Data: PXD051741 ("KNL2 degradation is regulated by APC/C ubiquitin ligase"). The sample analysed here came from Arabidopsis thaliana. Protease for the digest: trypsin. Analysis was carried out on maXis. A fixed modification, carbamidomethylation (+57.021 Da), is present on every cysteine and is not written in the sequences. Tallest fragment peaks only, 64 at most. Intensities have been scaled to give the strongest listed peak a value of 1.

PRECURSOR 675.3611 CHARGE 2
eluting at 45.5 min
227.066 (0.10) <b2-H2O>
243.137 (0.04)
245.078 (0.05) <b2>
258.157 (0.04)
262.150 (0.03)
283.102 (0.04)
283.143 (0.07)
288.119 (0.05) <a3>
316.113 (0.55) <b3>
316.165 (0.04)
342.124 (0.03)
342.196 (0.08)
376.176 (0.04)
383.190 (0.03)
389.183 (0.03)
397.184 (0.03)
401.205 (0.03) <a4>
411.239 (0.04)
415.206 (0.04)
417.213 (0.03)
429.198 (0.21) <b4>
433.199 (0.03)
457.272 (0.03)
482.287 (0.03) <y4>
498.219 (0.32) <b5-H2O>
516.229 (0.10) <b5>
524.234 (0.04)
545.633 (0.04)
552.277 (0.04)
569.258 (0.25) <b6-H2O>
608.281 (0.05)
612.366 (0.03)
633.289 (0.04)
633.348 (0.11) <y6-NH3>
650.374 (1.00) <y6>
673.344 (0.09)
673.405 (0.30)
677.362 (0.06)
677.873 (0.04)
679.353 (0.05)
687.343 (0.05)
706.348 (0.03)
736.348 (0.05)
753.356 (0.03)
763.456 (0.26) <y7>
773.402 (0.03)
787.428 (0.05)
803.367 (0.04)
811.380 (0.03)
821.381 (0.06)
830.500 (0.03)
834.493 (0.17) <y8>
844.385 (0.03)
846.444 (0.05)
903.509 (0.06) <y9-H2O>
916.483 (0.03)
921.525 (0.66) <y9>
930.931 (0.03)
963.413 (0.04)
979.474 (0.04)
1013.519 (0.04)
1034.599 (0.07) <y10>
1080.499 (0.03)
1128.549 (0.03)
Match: (+42.01)-SDALSAIPAAVHR
Estimated probability: 0.99
Competing matches: -
PTMs: acetylation on the N-terminus
Chemical formula: C58H96N18O19
Backbone bonds with an ion: 7 of 12
Neutral mass: 1348.708 Da
Residues whose order the peaks leave open: S1-D2, P8-A9, A10-R13